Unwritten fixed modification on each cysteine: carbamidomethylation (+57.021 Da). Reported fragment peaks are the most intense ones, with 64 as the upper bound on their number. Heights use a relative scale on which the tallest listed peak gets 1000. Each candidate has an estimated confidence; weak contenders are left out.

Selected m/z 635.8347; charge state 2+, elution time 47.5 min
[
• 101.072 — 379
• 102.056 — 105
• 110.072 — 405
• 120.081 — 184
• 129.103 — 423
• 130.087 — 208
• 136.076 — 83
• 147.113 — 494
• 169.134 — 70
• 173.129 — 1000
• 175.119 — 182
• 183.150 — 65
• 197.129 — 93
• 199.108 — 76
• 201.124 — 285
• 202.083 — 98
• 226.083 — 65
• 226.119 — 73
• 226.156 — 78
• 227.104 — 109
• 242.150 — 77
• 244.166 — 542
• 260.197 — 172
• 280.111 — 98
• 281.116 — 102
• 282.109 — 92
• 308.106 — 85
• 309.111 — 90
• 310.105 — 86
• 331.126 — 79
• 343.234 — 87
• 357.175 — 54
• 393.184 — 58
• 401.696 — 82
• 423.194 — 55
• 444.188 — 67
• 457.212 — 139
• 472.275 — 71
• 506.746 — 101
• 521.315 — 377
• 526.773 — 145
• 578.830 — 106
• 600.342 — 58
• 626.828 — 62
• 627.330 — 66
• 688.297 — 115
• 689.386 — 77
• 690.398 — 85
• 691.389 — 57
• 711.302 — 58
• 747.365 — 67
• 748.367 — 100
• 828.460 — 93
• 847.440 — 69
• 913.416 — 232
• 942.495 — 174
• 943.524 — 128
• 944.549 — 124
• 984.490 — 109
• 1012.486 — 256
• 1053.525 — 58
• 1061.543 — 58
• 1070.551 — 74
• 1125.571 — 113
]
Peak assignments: 147.113 -> y1+; 244.166 -> y2+; 343.234 -> y3+; 472.275 -> y4+; 600.342 -> y5+; 828.460 -> y7+; 942.495 -> y8+; 1070.551 -> y9+; 201.124 -> b2+; 129.103 -> y1-H2O+; 130.087 -> y1-NH3+; 226.156 -> y2-H2O+; 1053.525 -> y9-NH3+; 526.773 -> y9-H2O++; 173.129 -> a2+; 626.828 -> precursor-H2O++; 627.330 -> precursor-NH3++; 357.175 -> DLQ internal; 101.072 -> immonium Q; 102.056 -> immonium E
Potential peptides:
- SLQNDLQEVPK	99%
Molecular formula: C54H91N15O20; Precursor mass error: -1.3 ppm; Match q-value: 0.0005; Protein's organism: Homo sapiens; Neutral mass: 1269.655 Da; Stretches of unproven order: S1-L2, D5-L6

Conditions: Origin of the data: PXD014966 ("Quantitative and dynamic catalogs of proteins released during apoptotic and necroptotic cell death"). Sample organism: Homo sapiens. Sample details: time: 1 h; method: label-free. Digested with trypsin. How were the ions fragmented? By HCD.